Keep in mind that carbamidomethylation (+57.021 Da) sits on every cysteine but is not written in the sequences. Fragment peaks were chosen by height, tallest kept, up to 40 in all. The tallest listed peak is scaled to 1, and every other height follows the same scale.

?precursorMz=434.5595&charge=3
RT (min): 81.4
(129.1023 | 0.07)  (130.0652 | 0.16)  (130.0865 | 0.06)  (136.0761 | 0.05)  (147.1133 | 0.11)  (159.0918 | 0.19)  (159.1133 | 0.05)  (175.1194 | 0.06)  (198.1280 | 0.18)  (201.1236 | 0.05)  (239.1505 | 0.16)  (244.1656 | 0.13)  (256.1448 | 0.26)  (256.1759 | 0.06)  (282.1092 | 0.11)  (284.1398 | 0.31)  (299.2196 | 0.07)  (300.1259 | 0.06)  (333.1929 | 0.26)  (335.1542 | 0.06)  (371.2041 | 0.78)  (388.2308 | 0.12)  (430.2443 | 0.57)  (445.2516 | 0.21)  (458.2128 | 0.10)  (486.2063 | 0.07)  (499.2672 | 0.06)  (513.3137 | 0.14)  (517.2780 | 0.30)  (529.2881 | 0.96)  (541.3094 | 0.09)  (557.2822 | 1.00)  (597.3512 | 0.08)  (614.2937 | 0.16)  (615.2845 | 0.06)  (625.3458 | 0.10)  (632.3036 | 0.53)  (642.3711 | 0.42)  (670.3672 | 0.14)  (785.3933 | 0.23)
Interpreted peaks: y1-H2O at 129.1023, y1-NH3 at 130.0865, y1 at 147.1133, immonium W at 159.0918, b2-NH3 at 239.1505, internal PW-CO at 256.1448, b2 at 256.1759, internal PW at 284.1398, y2 at 333.1929, b3 at 371.2041, y3 at 430.2443, internal RDW at 458.2128, y4-H2O at 499.2672, y4 at 517.2780, a4 at 529.2881, b4 at 557.2822, y5-H2O at 614.2937, y5 at 632.3036, a5 at 642.3711, b5 at 670.3672, b6 at 785.3933
Candidate: VRDWLDSPWK
Reliability: 99%
Not ruled out: none in contention
Elemental formula: C61H88N16O16
Mass error: +0.2 ppm
Share of listed intensity explained: 78%
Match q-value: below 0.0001
Order not shown by the fragments: V1-R2

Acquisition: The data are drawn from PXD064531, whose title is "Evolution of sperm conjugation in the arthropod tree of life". Conditions of this sample: organism: Cuerna striata; material: spermatostyles (pooled from several males); extract: SDS-PAGE gel slice, in-gel tryptic digest; fraction: gel slice 2. The sample was digested using trypsin. MS instrument: Orbitrap Fusion Lumos.